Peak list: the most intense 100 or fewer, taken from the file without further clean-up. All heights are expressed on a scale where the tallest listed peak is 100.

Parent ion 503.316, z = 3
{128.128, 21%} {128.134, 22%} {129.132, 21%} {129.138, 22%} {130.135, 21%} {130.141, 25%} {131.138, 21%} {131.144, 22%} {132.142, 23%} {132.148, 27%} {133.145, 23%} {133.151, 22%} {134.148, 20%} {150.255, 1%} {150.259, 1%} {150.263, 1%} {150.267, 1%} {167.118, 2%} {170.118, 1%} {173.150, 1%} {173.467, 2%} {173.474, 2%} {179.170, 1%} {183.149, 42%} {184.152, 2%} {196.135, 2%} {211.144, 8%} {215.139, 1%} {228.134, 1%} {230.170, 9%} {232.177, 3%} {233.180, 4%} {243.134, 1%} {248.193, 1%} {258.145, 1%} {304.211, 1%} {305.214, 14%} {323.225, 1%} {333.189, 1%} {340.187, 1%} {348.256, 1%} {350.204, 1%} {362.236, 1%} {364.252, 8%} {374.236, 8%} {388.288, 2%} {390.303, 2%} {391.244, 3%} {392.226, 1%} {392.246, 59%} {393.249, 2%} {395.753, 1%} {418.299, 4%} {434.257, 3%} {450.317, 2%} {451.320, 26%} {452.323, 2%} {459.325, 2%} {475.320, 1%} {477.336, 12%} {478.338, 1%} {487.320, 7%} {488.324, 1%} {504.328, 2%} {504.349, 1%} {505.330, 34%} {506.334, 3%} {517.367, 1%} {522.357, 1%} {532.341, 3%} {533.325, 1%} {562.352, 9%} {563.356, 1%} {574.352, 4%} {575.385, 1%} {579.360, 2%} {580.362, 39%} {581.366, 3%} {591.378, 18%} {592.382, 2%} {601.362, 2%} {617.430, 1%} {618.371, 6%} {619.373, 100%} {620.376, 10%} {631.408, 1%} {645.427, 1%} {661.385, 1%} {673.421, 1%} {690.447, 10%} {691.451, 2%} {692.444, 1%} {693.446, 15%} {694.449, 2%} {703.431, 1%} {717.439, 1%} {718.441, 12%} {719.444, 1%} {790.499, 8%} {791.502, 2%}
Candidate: [iTRAQ8plex]-SINVPIEK[iTRAQ8plex] - 99%
PTMs: an iTRAQ 8-plex tag on the N-terminus and an iTRAQ 8-plex tag on K8
Molecular formula: C54[13C]14H118N16[15N]2O19
Theoretical neutral mass: 1506.9231 Da
Source protein: Tyrosine--tRNA ligase, cytoplasmic (TYS1, P36421)
Residues: 111-118
Matched peaks:
- y1, 451.32
- y2, 580.36
- y3, 693.45
- y4, 790.50
- y4++, 395.75
- b1, 392.25
- b2, 505.33
- b3, 619.37
- b4, 718.44
- y2-H2O, 562.35
- b2-H2O, 487.32
- b3-H2O, 601.36
- a1, 364.25
- a2, 477.34
- a3, 591.38
- a4, 690.45
- internal PI-CO, 183.15
- internal PI, 211.14
- internal IE-CO, 215.14
- internal IN, 228.13
- internal IE, 243.13
- internal PIE, 340.19
- tag ion, 305.21
- internal PI-CO M+1, 184.15
- b1 M+1, 393.25
- y1 M+1, 452.32
- a2 M+1, 478.34
- b2-H2O M+1, 488.32
- b2 M+1, 506.33
- y2-H2O M+1, 563.36
- y2 M+1, 581.37
- a3 M+1, 592.38
- b3 M+1, 620.38
- a4 M+1, 691.45
- a4 M+2, 692.44
- y3 M+1, 694.45
- b4 M+1, 719.44
- y4 M+1, 791.50

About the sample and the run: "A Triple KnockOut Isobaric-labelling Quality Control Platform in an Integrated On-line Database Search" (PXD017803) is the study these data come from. The material is from Saccharomyces cerevisiae. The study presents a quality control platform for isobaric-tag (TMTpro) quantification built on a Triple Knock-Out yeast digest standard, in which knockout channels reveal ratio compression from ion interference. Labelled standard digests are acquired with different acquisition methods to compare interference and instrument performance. Cleavage enzyme: trypsin. Fragmentation | HCD.